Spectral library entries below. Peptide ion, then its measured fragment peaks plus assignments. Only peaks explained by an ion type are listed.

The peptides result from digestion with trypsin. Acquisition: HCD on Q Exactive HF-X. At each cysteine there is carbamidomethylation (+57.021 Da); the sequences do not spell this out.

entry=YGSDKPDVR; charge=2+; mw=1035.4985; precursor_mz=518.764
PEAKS
136.0776 -> 0.163 = immonium Y
175.1212 -> 0.105 = y1
221.0944 -> 0.109 = b2
244.1319 -> 0.056 = internal-DK
274.1910 -> 1.000 = y2
341.1871 -> 0.039 = internal-DKP
408.7197 -> 0.063 = y7^2
423.1570 -> 0.095 = b4
437.2321 -> 0.169 = y8^2
486.2744 -> 0.246 = y4
509.7534 -> 0.061 = p-18^2
614.3703 -> 0.069 = y5
763.3394 -> 0.262 = b7
873.4518 -> 0.049 = y8
Estimated probability: 0.99

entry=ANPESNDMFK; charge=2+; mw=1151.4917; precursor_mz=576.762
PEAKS
102.0567 -> 0.073 = immonium E
120.0823 -> 0.061 = immonium F
129.1040 -> 0.788 = y1-18
130.0883 -> 0.102 = y1-17
147.1147 -> 0.182 = y1
158.0943 -> 0.078 = a2
169.0629 -> 0.186 = b2-17
186.0897 -> 0.235 = b2
294.1853 -> 0.072 = y2
425.2263 -> 0.079 = y3
475.2143 -> 0.072 = y8-18^2
484.2194 -> 1.000 = y8^2
540.2527 -> 0.036 = y4
543.2117 -> 0.107 = internal-PESND
654.3016 -> 0.035 = y5
741.3322 -> 0.329 = y6
852.3685 -> 0.049 = y7-18
870.3762 -> 0.204 = y7
967.4302 -> 0.428 = y8
Estimated probability: 0.99

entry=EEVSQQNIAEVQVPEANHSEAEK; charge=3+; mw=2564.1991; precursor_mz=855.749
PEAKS
101.0728 -> 0.073 = immonium Q
102.0570 -> 0.048 = a1
147.1150 -> 0.046 = y1
200.1433 -> 0.057 = internal-NI-28
201.0902 -> 0.068 = internal-AE
216.1005 -> 0.105 = internal-SQ
228.1370 -> 0.168 = internal-NI
231.1006 -> 0.136 = a2
241.0838 -> 0.094 = b2-18
259.0957 -> 0.422 = b2
340.1545 -> 0.111 = b3-18
344.1611 -> 0.071 = internal-SQQ
356.1987 -> 0.048 = internal-QNI
358.1656 -> 0.099 = b3
427.1925 -> 0.058 = b4-18
428.2205 -> 0.107 = internal-NIAE
556.2612 -> 0.467 = y10^2
605.7930 -> 0.095 = y11^2
719.3615 -> 0.059 = y13^2
810.4127 -> 0.155 = y15-18^2
814.3851 -> 0.052 = y7
815.3781 -> 0.054 = b7
819.4019 -> 0.126 = y15^2
885.4211 -> 0.060 = y8
910.4449 -> 0.058 = b8-18
928.4542 -> 0.048 = b8
932.9658 -> 0.084 = y17^2
988.4859 -> 0.070 = y18-17^2
997.0044 -> 0.070 = y18^2
1093.5103 -> 0.056 = y10-18
1094.4921 -> 0.061 = y10-17
1104.5543 -> 0.120 = y20^2
1111.5160 -> 1.000 = y10
1128.5383 -> 0.059 = b10
1210.5790 -> 0.141 = y11
1338.6367 -> 0.082 = y12
Estimated probability: 0.99

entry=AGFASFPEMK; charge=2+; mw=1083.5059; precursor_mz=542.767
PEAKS
101.0726 -> 0.048 = a2
102.0564 -> 0.057 = immonium E
120.0826 -> 1.000 = immonium F
129.0677 -> 0.036 = b2
129.1041 -> 0.179 = y1-18
130.0885 -> 0.062 = y1-17
147.1148 -> 0.110 = y1
276.1376 -> 0.213 = b3
278.1567 -> 0.130 = y2
358.1456 -> 0.055 = internal-PEM
504.2554 -> 0.403 = y4
651.3221 -> 0.148 = y5
738.3588 -> 0.343 = y6
791.3792 -> 0.033 = y7-18
809.3973 -> 0.305 = y7
Estimated probability: 0.99